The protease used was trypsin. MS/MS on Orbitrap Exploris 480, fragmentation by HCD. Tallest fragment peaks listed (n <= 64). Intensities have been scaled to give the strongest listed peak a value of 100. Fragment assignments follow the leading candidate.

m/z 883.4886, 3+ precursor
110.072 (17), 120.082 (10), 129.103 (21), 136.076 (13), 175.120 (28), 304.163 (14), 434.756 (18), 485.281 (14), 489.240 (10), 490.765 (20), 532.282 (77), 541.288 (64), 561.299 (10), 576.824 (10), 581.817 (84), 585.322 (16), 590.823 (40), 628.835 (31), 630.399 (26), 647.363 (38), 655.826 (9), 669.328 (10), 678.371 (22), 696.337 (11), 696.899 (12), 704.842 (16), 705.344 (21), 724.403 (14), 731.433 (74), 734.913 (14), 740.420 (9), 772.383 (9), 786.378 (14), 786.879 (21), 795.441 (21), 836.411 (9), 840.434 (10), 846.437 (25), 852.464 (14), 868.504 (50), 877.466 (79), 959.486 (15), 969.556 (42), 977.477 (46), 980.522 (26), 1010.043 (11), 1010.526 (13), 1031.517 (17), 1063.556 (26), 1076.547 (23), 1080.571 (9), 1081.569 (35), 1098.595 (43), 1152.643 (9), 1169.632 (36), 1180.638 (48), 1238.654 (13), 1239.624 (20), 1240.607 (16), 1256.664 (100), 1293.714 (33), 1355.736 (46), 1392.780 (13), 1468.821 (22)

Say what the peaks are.
- 110.072: H immonium
- 175.120: y1
- 434.756: y8++
- 485.281: y9++
- 490.765: b9++
- 532.282: b10-H2O++
- 541.288: b10++
- 581.817: b11-H2O++
- 585.322: y11++
- 590.823: b11++
- 628.835: y12++
- 630.399: y6
- 647.363: b12++
- 678.371: y13++
- 696.899: b13++
- 724.403: b6
- 734.913: y14++
- 740.420: b14++
- 795.441: b7
- 852.464: b8
- 868.504: y8
- 969.556: y9
- 980.522: b9
- 1010.043: b19++
- 1063.556: b10-H2O
- 1081.569: b10
- 1098.595: y10
- 1152.643: a11
- 1169.632: y11
- 1180.638: b11
- 1238.654: y12-H2O
- 1256.664: y12
- 1293.714: b12
- 1355.736: y13
- 1392.780: b13
- 1468.821: y14

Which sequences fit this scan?
* RPVEELAGQTVLVSAETHTSAALLR (prob. 99%)

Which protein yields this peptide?
Chorismate dehydratase (mqnA, Q727U6, Nitratidesulfovibrio vulgaris), residues 94 to 118.

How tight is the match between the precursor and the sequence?
m/z (calc) = 883.4837; error = +5.5 ppm.